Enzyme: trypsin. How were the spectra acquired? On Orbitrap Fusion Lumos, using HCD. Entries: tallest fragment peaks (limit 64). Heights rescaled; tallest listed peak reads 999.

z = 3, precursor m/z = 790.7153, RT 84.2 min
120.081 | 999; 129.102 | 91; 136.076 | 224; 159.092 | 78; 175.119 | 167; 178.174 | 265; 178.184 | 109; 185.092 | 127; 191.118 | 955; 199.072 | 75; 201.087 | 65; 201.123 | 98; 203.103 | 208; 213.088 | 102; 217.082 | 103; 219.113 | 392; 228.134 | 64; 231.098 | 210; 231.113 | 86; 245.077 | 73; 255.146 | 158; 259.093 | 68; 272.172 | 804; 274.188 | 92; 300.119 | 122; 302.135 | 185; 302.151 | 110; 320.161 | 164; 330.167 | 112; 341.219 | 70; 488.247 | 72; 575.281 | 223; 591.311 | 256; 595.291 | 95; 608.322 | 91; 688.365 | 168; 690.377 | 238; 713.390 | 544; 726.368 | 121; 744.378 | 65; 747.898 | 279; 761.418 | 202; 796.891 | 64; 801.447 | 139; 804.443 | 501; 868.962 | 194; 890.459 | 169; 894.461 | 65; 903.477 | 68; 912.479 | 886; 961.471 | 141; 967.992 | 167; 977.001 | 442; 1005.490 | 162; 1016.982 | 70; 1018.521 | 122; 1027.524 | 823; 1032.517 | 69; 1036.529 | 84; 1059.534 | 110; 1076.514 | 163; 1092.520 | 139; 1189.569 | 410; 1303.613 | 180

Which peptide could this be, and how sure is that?
AFTESELS[Phospho]PIREELLSSEPR
P(correct): 0.99

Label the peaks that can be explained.
120.081 -> imm(F), 191.118 -> a2, 912.479 -> y8-H2O, 1027.524 -> y18-H3PO4^2, 272.172 -> y2, 713.390 -> y12^2, 804.443 -> y14-H3PO4^2, 977.001 -> y17-H3PO4^2, 219.113 -> b2, 747.898 -> y13-H3PO4^2, 575.281 -> y5, 231.098 -> int(TE), 203.103 -> int(TE-CO), 868.962 -> y15-H3PO4^2, 688.365 -> y6, 175.119 -> y1, 320.161 -> b3, 1076.514 -> y18^2, 255.146 -> y2-NH3, 961.471 -> y16^2, 801.447 -> y7, 330.167 -> int(SEL), 302.151 -> b3-H2O, 1059.534 -> y9, 217.082 -> int(ES), 213.088 -> int(TE-H2O), 201.123 -> int(LS), 608.322 -> y10^2, 199.072 -> int(ES-H2O), 488.247 -> y4, 1016.982 -> y17-H2O^2, 259.093 -> int(EE), 796.891 -> y13^2

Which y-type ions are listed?
y1, y2, y4, y5, y6, y7, y9, y10, y12, y13, y16 and y18.

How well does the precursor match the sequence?
The theoretical m/z is 790.7123, which gives an error of +3.7 ppm.

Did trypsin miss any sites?
The sequence shows 1: after R11.